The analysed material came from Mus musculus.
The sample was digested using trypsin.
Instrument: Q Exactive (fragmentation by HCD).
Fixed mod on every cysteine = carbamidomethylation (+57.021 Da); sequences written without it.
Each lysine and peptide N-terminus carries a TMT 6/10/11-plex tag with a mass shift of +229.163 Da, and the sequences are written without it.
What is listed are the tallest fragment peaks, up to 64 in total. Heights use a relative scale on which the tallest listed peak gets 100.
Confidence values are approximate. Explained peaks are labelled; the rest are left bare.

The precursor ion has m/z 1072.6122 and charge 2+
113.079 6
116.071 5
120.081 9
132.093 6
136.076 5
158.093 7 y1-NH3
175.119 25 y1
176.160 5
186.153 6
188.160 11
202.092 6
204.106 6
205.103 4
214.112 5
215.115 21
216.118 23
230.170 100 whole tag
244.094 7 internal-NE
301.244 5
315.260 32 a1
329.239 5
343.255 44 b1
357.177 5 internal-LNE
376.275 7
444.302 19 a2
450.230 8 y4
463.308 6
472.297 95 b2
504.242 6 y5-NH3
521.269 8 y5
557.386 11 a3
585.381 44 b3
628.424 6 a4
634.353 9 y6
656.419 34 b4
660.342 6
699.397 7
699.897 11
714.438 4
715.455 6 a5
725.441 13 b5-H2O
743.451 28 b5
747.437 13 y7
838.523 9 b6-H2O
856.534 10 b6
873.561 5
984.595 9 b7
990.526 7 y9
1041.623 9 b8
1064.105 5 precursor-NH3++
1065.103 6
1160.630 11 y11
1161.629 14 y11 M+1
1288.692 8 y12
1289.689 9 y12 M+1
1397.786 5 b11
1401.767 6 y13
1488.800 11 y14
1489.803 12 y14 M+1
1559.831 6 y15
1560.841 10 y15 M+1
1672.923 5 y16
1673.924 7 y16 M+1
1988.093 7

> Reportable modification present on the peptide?
No modifications to list.

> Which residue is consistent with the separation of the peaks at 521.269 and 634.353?
The two peaks differ by 113.084; this matches leucine or isoleucine (L/I), residue mass 113.084.

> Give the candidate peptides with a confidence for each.
1) LELASLQGLNEILASSTR | near certain

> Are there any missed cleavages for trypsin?
No site was missed.

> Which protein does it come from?
DnaJ homolog subfamily C member 2 (Dnajc2, P54103), residues 387 to 404.

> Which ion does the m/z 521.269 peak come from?
m/z 521.269 is assigned as y5, that is, the last 5 residues (ASSTR), charge 1+.